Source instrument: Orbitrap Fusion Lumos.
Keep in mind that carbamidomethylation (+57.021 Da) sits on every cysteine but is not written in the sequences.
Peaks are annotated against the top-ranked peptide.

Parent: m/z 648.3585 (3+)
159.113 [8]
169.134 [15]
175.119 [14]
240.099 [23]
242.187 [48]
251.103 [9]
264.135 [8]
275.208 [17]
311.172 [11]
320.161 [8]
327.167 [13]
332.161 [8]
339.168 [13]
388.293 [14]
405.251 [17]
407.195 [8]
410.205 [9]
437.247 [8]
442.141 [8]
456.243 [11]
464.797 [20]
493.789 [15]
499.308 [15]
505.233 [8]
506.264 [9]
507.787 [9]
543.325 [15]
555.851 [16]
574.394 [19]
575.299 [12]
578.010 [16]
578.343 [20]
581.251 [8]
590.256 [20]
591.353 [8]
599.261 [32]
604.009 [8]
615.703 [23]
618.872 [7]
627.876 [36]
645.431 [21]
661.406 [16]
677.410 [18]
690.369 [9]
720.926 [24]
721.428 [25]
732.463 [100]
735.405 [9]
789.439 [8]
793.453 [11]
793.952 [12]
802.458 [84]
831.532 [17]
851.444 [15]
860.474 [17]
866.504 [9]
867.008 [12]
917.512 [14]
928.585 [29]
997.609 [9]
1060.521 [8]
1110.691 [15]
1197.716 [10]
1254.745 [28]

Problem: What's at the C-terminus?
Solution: The residue is lysine (K).

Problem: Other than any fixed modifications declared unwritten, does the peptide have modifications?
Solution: Yes. Modification list: phosphorylation on S9.

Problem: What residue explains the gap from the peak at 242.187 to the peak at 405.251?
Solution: They sit 163.064 apart, and that matches tyrosine (Y) (residue mass 163.063).

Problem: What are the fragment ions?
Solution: b2 at 242.187 | int YS at 251.103 | y2 at 275.208 | y3 at 388.293 | b3 at 405.251 | int YSVG at 407.195 | y9++ at 464.797 | y10-H3PO4++ at 499.308 | b10-H3PO4++ at 507.787 | y11-H3PO4++ at 555.851 | y5 at 574.394 | b5 at 591.353 | prec-H3PO4+++ at 615.703 | y13-H3PO4++ at 627.876 | y6 at 645.431 | y14-H3PO4++ at 677.410 | y15-H3PO4++ at 720.926 | y15-H3PO4++ isotope at 721.428 | y7 at 732.463 | b7 at 735.405 | y16-H3PO4++ at 802.458 | y8 at 831.532 | y16++ at 851.444 | y17-H3PO4++ at 866.504 | y17-H3PO4++ isotope at 867.008 | b9-H3PO4 at 917.512 | y9 at 928.585 | y10-H3PO4 at 997.609 | y11-H3PO4 at 1110.691 | y12-H3PO4 at 1197.716 | y13-H3PO4 at 1254.745

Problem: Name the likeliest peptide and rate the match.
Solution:
- IKYSVGSLS[+79.9663]PVSASVLKK: secure

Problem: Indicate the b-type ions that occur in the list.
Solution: b2, b3, b5 and b7.

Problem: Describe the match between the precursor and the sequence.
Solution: The calculated value is m/z 648.3586, and the resulting error is -0.2 ppm.

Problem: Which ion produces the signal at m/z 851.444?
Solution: mz=851.444; ion=y16++; description=the last 16 residues (YSVGSLSPVSASVLKK), charge 2+